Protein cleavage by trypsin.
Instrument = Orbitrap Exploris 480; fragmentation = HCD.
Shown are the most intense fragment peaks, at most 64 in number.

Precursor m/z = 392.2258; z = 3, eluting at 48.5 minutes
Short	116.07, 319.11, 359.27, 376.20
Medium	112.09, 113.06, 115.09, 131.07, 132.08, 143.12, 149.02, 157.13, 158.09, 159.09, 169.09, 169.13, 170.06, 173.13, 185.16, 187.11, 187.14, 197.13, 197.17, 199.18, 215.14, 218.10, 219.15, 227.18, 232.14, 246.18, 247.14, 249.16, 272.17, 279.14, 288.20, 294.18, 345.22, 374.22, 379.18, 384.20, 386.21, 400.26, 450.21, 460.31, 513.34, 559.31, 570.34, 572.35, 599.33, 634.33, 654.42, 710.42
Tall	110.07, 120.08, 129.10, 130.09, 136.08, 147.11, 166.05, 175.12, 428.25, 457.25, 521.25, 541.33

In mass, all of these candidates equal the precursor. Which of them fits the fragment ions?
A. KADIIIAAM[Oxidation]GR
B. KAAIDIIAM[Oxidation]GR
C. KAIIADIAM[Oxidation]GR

A. Count the b and y ions that match: 10 for A, 4 for B and 4 for C.

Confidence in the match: 99%
Explained peaks: R-NH3 immonium = 112.09 | y1-NH3 = 158.09 | y1 = 175.12 | y2 = 232.14 | y7^2 = 374.22 | y3 = 379.18 | y4-CH4SO = 386.21 | a4 = 400.26 | b4 = 428.25 | y4 = 450.21 | y5-CH4SO = 457.25 | a5 = 513.34 | y5 = 521.25 | b5 = 541.33 | y6-CH4SO = 570.34 | y6 = 634.33 | b6 = 654.42